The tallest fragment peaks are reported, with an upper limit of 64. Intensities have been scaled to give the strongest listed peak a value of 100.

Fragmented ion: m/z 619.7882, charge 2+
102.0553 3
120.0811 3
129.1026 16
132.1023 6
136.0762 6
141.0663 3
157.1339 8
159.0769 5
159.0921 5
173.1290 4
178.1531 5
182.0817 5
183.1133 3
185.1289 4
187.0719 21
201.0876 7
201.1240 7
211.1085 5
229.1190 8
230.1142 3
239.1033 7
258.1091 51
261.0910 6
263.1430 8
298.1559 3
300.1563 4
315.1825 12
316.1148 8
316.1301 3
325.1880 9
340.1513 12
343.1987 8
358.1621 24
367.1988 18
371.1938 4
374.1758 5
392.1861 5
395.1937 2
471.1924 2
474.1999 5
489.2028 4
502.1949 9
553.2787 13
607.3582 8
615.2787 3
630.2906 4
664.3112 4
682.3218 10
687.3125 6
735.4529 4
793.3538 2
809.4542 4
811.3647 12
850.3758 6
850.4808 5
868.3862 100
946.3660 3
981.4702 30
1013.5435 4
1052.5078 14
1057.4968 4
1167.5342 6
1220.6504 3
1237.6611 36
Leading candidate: ADALGEEWKGY [0.99]
Formula: C56H79N13O19
Monoisotopic mass: 1237.5615 Da
Source protein: Small ribosomal subunit protein eS6 (RPS6, P62753)
Fragment matches:
102.0553 3 imm(E)
120.0811 3 unassigned
129.1026 16 unassigned
132.1023 6 unassigned
136.0762 6 imm(Y)
141.0663 3 unassigned
157.1339 8 internal AL-CO
159.0769 5 a2
159.0921 5 imm(W)
173.1290 4 unassigned
178.1531 5 unassigned
182.0817 5 y1
183.1133 3 unassigned
185.1289 4 internal AL
187.0719 21 b2
201.0876 7 unassigned
201.1240 7 unassigned
211.1085 5 unassigned
229.1190 8 unassigned
230.1142 3 a3
239.1033 7 y2
258.1091 51 b3
261.0910 6 unassigned
263.1430 8 unassigned
298.1559 3 unassigned
300.1563 4 internal DAL
315.1825 12 internal WK
316.1148 8 internal GEE
316.1301 3 internal EW
325.1880 9 unassigned
340.1513 12 unassigned
343.1987 8 a4
358.1621 24 unassigned
367.1988 18 y3
371.1938 4 b4
374.1758 5 unassigned
392.1861 5 unassigned
395.1937 2 unassigned
471.1924 2 unassigned
474.1999 5 unassigned
489.2028 4 unassigned
502.1949 9 internal GEEW
553.2787 13 y4
607.3582 8 unassigned
615.2787 3 unassigned
630.2906 4 unassigned
664.3112 4 y5-H2O
682.3218 10 y5
687.3125 6 unassigned
735.4529 4 unassigned
793.3538 2 y6-H2O
809.4542 4 unassigned
811.3647 12 y6
850.3758 6 y7-H2O
850.4808 5 unassigned
868.3862 100 y7
946.3660 3 unassigned
981.4702 30 y8
1013.5435 4 unassigned
1052.5078 14 y9
1057.4968 4 b10
1167.5342 6 y10
1220.6504 3 unassigned
1237.6611 36 unassigned

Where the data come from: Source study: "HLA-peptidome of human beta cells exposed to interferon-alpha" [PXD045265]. The sample analysed here came from Homo sapiens. Experimental condition: strain: ECN90 beta-cell line; material: pancreatic beta cells; treatment: interferon-alpha; fraction: odd HPLC fractions pool. The peptides were analyzed without enzymatic digestion. Instrument = Q Exactive HF.